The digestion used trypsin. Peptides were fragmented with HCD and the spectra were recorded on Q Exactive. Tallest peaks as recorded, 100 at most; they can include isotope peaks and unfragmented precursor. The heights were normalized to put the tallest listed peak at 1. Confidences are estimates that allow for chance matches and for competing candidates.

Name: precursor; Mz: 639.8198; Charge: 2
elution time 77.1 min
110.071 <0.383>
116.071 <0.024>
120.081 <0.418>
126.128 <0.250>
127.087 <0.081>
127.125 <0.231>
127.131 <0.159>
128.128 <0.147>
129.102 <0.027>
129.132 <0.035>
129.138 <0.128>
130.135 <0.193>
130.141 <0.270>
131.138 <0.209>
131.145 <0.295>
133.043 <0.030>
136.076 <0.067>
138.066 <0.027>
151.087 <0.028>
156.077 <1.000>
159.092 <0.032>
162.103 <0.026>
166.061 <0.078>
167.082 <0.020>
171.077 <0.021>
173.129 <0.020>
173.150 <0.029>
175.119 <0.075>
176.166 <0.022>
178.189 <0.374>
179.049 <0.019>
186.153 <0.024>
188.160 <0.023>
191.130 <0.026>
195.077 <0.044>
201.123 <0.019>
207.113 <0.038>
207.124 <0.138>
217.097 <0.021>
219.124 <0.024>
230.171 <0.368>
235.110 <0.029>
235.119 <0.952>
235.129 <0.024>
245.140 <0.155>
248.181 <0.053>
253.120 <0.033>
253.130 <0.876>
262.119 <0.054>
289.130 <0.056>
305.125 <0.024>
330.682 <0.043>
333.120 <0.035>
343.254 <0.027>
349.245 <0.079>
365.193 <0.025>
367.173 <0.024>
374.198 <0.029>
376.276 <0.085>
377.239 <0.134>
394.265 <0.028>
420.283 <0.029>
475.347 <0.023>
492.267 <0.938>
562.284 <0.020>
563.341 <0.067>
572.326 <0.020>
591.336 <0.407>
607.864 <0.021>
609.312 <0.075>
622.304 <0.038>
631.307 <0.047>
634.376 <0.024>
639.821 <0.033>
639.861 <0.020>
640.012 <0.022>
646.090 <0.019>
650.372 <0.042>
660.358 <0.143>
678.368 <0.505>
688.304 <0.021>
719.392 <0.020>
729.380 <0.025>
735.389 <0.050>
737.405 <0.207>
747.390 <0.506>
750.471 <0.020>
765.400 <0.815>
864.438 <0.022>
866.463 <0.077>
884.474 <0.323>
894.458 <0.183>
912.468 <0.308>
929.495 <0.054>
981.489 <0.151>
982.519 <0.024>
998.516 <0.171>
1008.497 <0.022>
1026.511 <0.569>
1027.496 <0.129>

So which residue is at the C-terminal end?
H, that is, histidine.

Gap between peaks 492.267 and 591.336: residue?
The distance between the peaks is 99.069, which fits the residue mass of valine (V), 99.068.

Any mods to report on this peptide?
Yes, this peptide has a TMT 6/10/11-plex tag on the N-terminus.

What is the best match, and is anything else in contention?
[TMT6plex]-FDVSSFNPH
Confidence in the match: 0.99
Alternative assignments: none

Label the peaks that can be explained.
156.08 -> y1, 235.12 -> y2-H2O, 492.27 -> b2, 253.13 -> y2, 765.40 -> b5, 1026.51 -> b7, 747.39 -> b5-H2O, 678.37 -> b4, 120.08 -> imm. F, 591.34 -> b3, 110.07 -> imm. H, 230.17 -> cleaved tag, 884.47 -> a6, 912.47 -> b6, 131.15 -> tag reporter, 130.14 -> tag reporter, 126.13 -> tag reporter, 127.13 -> tag reporter, 131.14 -> tag reporter, 737.41 -> a5, 130.14 -> tag reporter, 894.46 -> b6-H2O, 998.52 -> a7, 127.13 -> tag reporter, 128.13 -> tag reporter, 660.36 -> b4-H2O, 377.24 -> b1, 129.14 -> tag reporter, 349.25 -> a1, 563.34 -> a3, 262.12 -> FN internal, 631.31 -> parent-NH3(2+), 650.37 -> a4, 207.11 -> SF-CO internal, 129.13 -> tag reporter, 639.82 -> parent(2+), 235.11 -> SF internal, 138.07 -> y1-H2O, 367.17 -> y3, 1008.50 -> b7-H2O, 688.30 -> y6, 217.10 -> SF-H2O internal